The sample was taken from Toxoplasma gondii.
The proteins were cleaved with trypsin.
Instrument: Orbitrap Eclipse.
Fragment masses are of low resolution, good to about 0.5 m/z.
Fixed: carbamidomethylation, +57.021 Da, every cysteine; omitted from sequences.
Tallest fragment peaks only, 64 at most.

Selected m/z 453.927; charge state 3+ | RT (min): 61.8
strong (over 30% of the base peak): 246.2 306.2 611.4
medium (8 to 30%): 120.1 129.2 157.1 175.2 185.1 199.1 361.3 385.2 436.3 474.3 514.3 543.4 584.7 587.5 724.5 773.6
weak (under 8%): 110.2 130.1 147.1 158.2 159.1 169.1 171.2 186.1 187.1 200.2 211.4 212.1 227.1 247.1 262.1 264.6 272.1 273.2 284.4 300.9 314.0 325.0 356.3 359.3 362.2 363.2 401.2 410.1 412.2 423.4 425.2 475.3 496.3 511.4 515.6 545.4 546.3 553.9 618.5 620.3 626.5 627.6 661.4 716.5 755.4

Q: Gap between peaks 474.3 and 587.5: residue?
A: The distance between the peaks is 113.2, which fits the residue mass of leucine or isoleucine (L/I), 113.1.

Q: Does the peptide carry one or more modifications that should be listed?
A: Negative.

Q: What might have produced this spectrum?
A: KLIGMTELIDAR - confident

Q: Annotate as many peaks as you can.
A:
157.1,y1-H2O
175.2,y1
246.2,y2
361.3,y3
362.2,y3 isotope
474.3,y4
475.3,y4 isotope
543.4,b5
587.5,y5
626.5,b6-H2O
716.5,y6
773.6,b7